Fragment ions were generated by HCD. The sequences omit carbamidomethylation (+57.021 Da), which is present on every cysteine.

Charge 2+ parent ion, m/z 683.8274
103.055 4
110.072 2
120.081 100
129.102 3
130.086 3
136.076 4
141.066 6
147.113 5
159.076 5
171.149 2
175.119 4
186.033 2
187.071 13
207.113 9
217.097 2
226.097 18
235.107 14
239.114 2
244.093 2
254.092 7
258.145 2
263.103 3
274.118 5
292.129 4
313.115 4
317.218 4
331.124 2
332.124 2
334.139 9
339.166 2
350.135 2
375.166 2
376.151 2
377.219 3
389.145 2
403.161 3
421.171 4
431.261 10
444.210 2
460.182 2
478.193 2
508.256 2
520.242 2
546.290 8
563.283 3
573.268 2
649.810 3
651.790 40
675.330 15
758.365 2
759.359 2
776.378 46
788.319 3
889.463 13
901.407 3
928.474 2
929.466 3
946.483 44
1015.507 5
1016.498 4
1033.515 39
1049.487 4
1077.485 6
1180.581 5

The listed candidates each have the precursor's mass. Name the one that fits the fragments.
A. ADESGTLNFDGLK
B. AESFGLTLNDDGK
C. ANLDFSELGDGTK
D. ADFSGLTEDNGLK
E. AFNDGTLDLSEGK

D
Matching b and y ions: 4 for A, 1 for B, 1 for C, 14 for D and 1 for E.

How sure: near certain
What each peak is: 147.113 [y(1)]; 317.218 [y(3)]; 431.261 [y(4)]; 546.290 [y(5)]; 675.330 [y(6)]; 776.378 [y(7)]; 889.463 [y(8)]; 946.483 [y(9)]; 1033.515 [y(10)]; 1180.581 [y(11)]; 187.071 [b(2)]; 334.139 [b(3)]; 421.171 [b(4)]; 478.193 [b(5)]; 129.102 [y(1)-H2O]; 130.086 [y(1)-NH3]; 758.365 [y(7)-H2O]; 759.359 [y(7)-NH3]; 928.474 [y(9)-H2O]; 1015.507 [y(10)-H2O]; 1016.498 [y(10)-NH3]; 508.256 [y(10)-H2O++]; 403.161 [b(4)-H2O]; 460.182 [b(5)-H2O]; 573.268 [b(6)-H2O]; 159.076 [a(2)]; 207.113 [internal-FS-CO]; 217.097 [internal-FS-H2O]; 235.107 [internal-FS]; 258.145 [internal-SGL]; 263.103 [internal-DF]; 274.118 [internal-FSG-H2O]; 292.129 [internal-FSG]; 332.124 [internal-DFS-H2O]; 350.135 [internal-DFS]; 120.081 [Imm-F]